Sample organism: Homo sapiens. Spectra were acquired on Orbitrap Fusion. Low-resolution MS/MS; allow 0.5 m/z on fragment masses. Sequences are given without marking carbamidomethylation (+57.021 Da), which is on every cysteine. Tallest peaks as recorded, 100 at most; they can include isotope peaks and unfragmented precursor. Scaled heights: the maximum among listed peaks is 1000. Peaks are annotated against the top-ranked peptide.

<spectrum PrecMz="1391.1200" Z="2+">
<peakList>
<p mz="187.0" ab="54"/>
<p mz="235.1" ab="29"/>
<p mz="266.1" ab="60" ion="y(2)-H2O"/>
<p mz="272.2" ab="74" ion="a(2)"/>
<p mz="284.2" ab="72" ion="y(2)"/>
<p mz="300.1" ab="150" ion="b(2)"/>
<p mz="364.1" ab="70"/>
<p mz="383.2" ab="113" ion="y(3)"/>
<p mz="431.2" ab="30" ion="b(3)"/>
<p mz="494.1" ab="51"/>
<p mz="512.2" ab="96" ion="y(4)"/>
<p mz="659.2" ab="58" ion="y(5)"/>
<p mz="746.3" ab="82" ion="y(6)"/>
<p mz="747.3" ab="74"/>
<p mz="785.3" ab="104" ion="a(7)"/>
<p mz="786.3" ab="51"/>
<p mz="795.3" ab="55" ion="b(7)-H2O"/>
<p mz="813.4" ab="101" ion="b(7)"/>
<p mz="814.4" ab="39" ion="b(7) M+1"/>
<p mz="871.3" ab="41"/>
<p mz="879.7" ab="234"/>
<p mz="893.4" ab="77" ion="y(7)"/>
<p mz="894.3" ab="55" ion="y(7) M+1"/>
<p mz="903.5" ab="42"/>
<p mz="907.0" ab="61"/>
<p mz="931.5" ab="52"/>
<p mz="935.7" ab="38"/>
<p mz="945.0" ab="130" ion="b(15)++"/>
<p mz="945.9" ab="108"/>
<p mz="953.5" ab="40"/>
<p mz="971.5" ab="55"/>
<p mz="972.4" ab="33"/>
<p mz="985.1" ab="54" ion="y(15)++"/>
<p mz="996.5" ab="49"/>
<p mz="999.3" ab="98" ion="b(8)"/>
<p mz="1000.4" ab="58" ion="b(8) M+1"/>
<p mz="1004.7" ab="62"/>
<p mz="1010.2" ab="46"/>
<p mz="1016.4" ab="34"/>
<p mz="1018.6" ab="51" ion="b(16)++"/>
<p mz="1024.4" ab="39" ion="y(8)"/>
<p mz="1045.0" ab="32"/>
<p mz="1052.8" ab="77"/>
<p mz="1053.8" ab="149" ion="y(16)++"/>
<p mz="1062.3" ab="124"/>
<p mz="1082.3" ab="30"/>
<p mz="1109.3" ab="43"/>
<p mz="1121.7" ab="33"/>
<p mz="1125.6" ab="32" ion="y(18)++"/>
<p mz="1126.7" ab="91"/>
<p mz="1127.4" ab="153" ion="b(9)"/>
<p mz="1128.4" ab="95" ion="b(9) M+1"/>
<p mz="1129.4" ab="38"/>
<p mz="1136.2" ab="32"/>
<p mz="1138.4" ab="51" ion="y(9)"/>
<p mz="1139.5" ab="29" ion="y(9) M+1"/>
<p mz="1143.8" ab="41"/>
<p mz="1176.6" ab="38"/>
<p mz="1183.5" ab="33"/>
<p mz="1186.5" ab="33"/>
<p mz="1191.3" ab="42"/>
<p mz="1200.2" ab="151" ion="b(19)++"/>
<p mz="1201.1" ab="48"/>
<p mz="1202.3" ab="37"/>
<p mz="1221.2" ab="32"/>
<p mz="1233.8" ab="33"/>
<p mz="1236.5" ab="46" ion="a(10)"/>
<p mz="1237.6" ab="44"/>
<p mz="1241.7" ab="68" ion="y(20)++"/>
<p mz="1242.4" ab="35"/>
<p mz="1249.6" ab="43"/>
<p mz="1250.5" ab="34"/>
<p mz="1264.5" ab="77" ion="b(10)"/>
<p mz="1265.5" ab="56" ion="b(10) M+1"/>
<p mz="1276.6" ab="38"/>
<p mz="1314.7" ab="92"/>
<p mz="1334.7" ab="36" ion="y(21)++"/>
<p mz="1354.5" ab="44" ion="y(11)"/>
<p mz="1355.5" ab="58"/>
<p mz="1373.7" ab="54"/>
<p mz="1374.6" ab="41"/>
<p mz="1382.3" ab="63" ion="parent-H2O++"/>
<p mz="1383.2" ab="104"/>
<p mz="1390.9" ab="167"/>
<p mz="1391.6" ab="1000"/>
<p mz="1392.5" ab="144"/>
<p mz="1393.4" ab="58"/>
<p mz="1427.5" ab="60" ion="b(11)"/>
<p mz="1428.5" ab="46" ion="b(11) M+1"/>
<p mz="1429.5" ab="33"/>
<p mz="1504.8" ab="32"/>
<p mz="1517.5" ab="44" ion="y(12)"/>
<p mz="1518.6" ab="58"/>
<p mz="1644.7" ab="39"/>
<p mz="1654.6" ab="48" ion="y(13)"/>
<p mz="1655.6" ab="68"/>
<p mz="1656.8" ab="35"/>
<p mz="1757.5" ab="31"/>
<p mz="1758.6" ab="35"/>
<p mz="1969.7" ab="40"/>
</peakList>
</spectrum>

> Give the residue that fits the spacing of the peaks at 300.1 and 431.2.
Taking the difference yields 131.1, in agreement with methionine (M), residue mass 131.0.

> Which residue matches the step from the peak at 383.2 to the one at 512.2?
Gap: 129.0 | Match: glutamate (E) | Residue mass: 129.0

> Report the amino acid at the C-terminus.
K (lysine).

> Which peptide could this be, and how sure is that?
{"LWMTSGHWQHYSENMFSFEVEK(+8)": "99%"}